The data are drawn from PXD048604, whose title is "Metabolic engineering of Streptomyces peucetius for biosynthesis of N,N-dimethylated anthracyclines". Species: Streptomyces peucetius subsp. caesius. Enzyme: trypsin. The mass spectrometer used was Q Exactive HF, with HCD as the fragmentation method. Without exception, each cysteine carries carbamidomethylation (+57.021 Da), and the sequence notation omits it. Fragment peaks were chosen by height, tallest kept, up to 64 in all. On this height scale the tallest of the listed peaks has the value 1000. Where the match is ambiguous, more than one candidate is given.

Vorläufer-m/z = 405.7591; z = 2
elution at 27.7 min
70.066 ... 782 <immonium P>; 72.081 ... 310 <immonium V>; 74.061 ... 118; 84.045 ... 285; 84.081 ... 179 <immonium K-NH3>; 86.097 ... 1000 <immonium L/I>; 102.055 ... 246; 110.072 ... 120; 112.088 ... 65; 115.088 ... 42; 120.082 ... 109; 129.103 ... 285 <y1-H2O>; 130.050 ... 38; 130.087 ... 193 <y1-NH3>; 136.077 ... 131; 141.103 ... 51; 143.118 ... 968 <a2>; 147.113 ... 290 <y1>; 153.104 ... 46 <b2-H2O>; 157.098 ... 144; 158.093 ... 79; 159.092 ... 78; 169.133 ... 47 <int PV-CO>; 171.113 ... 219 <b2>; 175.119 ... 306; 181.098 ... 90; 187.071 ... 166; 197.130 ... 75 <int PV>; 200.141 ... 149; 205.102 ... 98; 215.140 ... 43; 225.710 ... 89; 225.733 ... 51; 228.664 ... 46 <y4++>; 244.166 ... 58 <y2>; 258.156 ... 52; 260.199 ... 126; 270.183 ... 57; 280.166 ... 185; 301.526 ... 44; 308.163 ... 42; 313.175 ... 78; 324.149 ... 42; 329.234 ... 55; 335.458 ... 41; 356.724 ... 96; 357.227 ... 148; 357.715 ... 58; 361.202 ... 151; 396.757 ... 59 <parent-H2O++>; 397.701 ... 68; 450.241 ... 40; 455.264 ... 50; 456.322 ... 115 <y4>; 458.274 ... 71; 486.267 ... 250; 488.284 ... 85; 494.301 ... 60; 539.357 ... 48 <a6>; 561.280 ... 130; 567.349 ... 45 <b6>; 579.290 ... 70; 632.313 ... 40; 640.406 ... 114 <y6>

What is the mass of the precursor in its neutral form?
809.504 Da, i.e. (m/z − 1.00728) × 2.

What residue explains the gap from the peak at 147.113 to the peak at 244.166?
The gap comes to 97.053. The residue that fits is proline (P), residue mass 97.053.

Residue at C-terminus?
Lysine, symbol K.

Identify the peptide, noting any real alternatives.
VASPVLPK, high

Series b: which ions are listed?
b2 and b6.

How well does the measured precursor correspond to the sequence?
Calculation gives m/z 405.7578, hence an error of +3.2 ppm.

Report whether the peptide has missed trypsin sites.
No missed cleavages.